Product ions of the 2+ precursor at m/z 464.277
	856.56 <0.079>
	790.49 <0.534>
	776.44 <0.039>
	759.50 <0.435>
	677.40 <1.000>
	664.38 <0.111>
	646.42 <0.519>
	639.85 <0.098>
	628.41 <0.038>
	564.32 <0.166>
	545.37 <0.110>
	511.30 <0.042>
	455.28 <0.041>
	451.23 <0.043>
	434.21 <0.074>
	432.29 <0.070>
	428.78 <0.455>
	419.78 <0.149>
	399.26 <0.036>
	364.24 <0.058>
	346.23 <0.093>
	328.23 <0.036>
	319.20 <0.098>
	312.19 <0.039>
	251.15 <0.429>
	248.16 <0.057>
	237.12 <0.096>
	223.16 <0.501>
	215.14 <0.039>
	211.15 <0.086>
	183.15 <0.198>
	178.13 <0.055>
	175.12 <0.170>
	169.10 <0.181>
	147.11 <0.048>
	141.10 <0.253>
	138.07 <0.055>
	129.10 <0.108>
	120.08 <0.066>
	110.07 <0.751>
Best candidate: HLLIFER
How sure: high, 99%
Modifications: none
Chemical formula: C44H70N12O10
Matched intensity: 52%
Bond coverage: 5 of 6
Protein match: Heavy-metal chelation domain protein (DEACI_4112, A0A8S0WAA8)
Order not fixed by the main ion series: F5-E6
What each peak is:
  110.07 immonium H
  120.08 immonium F
  175.12 y(1)
  223.16 a(2)
  251.15 b(2)
  346.23 b(3)-H2O
  364.24 b(3)
  434.21 y(3)-NH3
  451.23 y(3)
  564.32 y(4)
  677.40 y(5)
  790.49 y(6)
Likely also present: APLTLLATK, charge 2, m/z 464.30; its peaks: y(1) 147.11, b(2) 169.10, y(2) 248.16, y(3) 319.20, y(4) 432.29, y(5) 545.37, y(6) 646.42, y(7) 759.50, y(8) 856.56

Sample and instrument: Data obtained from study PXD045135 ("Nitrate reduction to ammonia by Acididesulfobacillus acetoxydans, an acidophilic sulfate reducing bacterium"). Organism of origin: Acididesulfobacillus acetoxydans. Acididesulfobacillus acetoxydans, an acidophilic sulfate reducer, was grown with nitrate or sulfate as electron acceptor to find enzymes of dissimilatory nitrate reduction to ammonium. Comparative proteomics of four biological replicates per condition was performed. The sample: strain: DSM 29876; material: cells; medium: anoxic basal medium with glycerol and yeast extract; time: mid-exponential phase; treatment: sulfate as electron acceptor (20 mM sulfate). The protein sample was treated with trypsin for digestion. Recorded with HCD fragmentation (instrument: Orbitrap Exploris 480).